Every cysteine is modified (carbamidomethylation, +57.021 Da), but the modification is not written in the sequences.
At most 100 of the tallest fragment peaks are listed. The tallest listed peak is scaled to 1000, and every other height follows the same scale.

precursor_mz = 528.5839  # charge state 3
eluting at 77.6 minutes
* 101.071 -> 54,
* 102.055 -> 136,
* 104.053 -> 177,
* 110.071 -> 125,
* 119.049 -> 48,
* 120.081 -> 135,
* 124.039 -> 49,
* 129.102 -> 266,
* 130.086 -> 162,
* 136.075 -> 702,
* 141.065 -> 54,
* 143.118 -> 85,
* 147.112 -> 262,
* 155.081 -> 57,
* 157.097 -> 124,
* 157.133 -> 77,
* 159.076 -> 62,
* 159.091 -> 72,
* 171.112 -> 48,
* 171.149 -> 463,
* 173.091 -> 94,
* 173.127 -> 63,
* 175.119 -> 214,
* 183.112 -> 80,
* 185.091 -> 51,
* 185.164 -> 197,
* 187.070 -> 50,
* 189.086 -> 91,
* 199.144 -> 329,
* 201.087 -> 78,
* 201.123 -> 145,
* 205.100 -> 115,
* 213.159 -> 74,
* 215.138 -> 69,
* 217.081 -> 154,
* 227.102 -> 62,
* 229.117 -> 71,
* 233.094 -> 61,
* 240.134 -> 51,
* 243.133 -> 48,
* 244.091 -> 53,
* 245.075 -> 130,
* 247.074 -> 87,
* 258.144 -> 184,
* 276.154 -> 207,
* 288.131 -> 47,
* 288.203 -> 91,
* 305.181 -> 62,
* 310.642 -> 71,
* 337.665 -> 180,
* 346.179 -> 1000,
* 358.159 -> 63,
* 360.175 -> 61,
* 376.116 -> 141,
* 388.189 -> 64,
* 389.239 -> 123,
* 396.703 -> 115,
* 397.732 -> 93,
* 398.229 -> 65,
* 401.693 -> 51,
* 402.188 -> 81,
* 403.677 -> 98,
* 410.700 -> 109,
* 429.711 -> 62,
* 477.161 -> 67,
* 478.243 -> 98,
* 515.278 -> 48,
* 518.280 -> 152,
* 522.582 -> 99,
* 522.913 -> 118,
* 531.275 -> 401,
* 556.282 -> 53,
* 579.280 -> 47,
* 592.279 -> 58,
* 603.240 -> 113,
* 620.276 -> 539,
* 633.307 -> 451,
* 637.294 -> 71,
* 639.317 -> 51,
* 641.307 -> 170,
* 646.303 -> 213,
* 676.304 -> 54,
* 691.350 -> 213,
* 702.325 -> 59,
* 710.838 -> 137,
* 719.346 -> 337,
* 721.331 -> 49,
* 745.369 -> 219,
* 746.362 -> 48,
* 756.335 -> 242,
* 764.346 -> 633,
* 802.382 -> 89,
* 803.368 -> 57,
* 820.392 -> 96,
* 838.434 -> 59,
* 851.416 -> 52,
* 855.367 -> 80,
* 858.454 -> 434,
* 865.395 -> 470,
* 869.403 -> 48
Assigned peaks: y1 (147.112), y2 (276.154), y3 (389.239), y4 (518.280), y5 (633.307), y6 (764.346), y7 (865.395), y12++ (710.838), b5 (620.276), b5++ (310.642), b6 (719.346), b6++ (360.175), b7 (820.392), b7++ (410.700), y1-H2O (129.102), y1-NH3 (130.086), y2-H2O (258.144), b6-NH3 (702.325), b7-H2O (802.382), b7-NH3 (803.368), b7-H2O++ (401.693), b7-NH3++ (402.188), a5 (592.279), a6 (691.350), precursor-H2O+++ (522.582), internal DEI (358.159), internal MDE (376.116), internal TMDE (477.161), immonium E (102.055), immonium M (104.053), immonium Y (136.075), precursor-H2O+++ isotope (522.913)
Sequences that fit:
1. YGRENVTMDEIEK, 0.99
Mods: none | Mass error: +0.1 ppm | Explained intensity: 44% | Bonds covered: 9 of 12 | Organism: Homo sapiens | Neutral mass: 1582.730 Da

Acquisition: Sample from Homo sapiens. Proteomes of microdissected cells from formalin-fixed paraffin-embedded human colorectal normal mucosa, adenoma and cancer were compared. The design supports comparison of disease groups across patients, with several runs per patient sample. Sample details: material: colorectal tissue, microdissected cells (FFPE); clinical group: cancer. Proteolysis: trypsin. Precursors were fragmented using HCD.